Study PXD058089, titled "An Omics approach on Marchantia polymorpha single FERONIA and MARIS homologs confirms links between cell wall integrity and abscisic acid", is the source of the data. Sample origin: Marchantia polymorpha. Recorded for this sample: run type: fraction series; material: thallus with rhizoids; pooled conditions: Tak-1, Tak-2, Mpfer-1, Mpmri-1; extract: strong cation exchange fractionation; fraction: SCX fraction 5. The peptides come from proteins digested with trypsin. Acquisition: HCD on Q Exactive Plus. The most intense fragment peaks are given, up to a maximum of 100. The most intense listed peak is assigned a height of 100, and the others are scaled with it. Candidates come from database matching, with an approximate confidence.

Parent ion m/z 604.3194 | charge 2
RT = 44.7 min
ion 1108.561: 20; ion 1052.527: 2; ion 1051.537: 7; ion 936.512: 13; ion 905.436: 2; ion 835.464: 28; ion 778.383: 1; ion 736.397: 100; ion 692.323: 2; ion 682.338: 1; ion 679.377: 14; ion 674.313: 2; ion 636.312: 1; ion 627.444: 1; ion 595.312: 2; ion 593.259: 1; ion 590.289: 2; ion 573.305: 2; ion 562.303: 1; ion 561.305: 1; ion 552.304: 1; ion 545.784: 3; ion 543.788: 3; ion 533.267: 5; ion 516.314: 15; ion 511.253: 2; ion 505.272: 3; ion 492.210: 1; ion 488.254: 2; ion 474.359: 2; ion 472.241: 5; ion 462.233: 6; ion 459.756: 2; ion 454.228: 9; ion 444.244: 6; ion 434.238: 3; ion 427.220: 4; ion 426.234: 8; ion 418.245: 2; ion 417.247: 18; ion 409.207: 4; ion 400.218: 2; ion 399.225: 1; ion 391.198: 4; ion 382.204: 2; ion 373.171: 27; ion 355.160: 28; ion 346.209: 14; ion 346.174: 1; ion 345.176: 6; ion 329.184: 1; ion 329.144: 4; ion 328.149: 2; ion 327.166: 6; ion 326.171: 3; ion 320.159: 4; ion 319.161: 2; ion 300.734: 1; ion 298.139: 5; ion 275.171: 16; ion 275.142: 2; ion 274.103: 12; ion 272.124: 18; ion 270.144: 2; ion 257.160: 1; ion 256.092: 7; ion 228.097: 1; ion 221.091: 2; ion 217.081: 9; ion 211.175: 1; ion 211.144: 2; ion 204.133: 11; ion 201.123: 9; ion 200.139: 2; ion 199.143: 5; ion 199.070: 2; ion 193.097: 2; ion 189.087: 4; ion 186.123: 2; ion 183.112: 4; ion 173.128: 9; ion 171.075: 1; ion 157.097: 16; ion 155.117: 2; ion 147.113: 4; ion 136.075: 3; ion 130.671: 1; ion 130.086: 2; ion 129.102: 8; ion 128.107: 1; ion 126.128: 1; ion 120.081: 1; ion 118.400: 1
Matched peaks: 736.397 y(8), 355.160 b(4)-18, 835.464 y(9), 373.171 b(4), 1108.561 y(12), 272.124 b(3), 417.247 y(5), 275.171 y(3), 157.097 b(2), 516.314 y(6), 346.209 y(4), 679.377 y(7), 936.512 y(10), 274.103 int. GDT, 204.133 y(2), 173.128 int. TV-28, 217.081 int. DT, 454.228 b(5)-18, 201.123 int. TV, 129.102 a(2), 1051.537 y(11), 256.092 int. GDT-18, 444.244 a(5), 345.176 a(4), 472.241 b(5), 189.087 int. DT-28, 320.159 int. VGY, 147.113 y(1), 391.198 int. GYVA, 183.112 int. TV-18, 136.075 Imm-Y, 545.784 y(12)-18^2, 595.312 precursor-18^2, 221.091 int. GY, 459.756 y(10)-18^2, 199.070 int. DT-18, 692.323 b(7), 674.313 b(7)-18, 193.097 int. GY-28, 130.086 y(1)-17, 186.123 y(2)-18, 511.253 b(6)-18, 400.218 y(5)-17, 257.160 y(3)-18, 329.184 y(4)-17
Assignment: VGDTVGYVAAAGK
Assignment confidence: firm, 99%
Other candidates: none
PTMs: none
Calculated mass: 1206.6245 Da
Matched intensity: 81%
Cleavages seen: 12 of 12
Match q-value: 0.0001
From protein: Phthiocerol/phthiodiolone dimycocerosyl transferase C-terminal domain-containing protein (AXG93_1080s1000, A0A176W3S9)
Taxon: Marchantia polymorpha
Measured neutral mass: 1206.624 Da
Order taken from the database: none